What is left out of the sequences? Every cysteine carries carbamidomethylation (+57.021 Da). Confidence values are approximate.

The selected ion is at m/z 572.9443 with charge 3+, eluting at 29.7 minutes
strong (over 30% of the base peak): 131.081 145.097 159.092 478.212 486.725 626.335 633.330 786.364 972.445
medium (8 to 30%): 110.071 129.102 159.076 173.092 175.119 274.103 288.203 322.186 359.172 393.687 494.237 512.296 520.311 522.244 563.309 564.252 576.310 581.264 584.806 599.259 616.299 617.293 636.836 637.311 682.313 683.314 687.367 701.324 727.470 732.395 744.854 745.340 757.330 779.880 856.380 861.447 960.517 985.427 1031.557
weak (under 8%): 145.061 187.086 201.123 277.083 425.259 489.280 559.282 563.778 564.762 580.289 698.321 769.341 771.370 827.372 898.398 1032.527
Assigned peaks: 110.071 imm H, 131.081 a(2)+, 159.076 b(2)+, 175.119 y(1)+, 274.103 b(3)+, 489.280 y(4)+, 559.282 y(5)-NH3+, 576.310 y(5)+, 584.806 y(11)++, 616.299 y(6)-NH3+, 633.330 y(6)+, 732.395 y(7)+, 757.330 b(7)+, 771.370 y(14)-NH3++, 779.880 y(14)++, 856.380 b(8)+, 861.447 y(8)+, 960.517 y(9)+, 985.427 b(9)+, 1031.557 y(10)+
Top hit: SADFQHAVEVGSTNVR
Reliability: 99%
Mods: none | Precursor error: -6.8 ppm | Bonds covered: 11 of 15 | Source protein: Pyridoxal phosphate homeostasis protein (PLPBP, O94903) | Neutral mass: 1715.811 Da | Cleavage: one end was not made by the enzyme

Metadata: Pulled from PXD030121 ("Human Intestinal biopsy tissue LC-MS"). The biological material was derived from Homo sapiens. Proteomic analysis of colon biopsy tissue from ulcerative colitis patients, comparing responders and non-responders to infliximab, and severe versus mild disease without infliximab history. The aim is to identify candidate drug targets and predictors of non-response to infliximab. The sample: material: colon biopsy tissue; clinical group: severe ulcerative colitis; treatment: none (no infliximab history). Digestion of the proteins employed trypsin. Measured on Orbitrap Exploris 480 (HCD).